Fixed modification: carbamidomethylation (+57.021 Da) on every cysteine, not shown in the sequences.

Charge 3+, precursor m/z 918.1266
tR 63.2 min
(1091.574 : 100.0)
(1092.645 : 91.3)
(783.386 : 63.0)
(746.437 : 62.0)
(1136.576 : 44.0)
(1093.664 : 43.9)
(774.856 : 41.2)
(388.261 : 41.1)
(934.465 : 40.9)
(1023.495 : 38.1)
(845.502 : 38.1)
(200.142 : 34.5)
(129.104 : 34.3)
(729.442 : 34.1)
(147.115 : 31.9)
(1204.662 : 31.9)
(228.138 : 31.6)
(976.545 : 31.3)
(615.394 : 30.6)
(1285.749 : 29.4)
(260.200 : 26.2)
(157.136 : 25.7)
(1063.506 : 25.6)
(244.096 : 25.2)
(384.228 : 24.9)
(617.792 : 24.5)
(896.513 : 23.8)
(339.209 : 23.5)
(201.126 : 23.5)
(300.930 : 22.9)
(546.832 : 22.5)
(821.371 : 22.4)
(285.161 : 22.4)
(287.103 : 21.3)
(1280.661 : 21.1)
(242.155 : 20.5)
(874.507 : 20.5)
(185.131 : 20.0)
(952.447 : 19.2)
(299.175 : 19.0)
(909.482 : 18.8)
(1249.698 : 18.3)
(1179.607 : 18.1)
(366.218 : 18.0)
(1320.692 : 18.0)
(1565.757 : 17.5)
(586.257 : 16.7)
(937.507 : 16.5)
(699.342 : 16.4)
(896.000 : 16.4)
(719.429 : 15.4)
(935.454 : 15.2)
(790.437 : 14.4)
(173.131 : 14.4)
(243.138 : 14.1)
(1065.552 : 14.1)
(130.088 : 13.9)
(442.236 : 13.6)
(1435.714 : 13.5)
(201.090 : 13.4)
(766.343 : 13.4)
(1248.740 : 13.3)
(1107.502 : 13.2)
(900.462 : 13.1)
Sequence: KYEAEEALENGANEIDMVMNIGALK
Match probability: 0.99
Modified residues: none; Share of listed intensity explained: 35%; Cleavages seen: 12 of 24; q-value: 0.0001; Source protein: Deoxyribose-phosphate aldolase (deoC, A0A1D2KKX9); Location: 74-98; Species: Brochothrix thermosphacta; Precursor neutral mass: 2751.358 Da; Order taken from the database: K1-L8, N10-G11, A12-E14, N20-I21, G22-A23
Interpreted peaks:
y1-H2O	129.104
y1-NH3	130.088
y1	147.115
y2	260.200
int NIG	285.161
y4	388.261
y6	615.394
b11++	617.792
y7	746.437
b14-NH3++	766.343
b14++	774.856
y8	845.502
b8	934.465
y9	976.545
b9	1063.506
y10	1091.574
y11	1204.662
Probable second peptide in the scan: GALAELTNQFDSNLTIK (2+, m/z 918.00): b3 242.155, b5 442.236, y7 790.437, y8 937.507, y11 1280.661

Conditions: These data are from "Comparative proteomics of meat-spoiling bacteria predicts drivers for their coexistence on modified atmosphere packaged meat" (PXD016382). The digesting enzyme was trypsin. Instrument and fragmentation method: Q Exactive HF-X, HCD.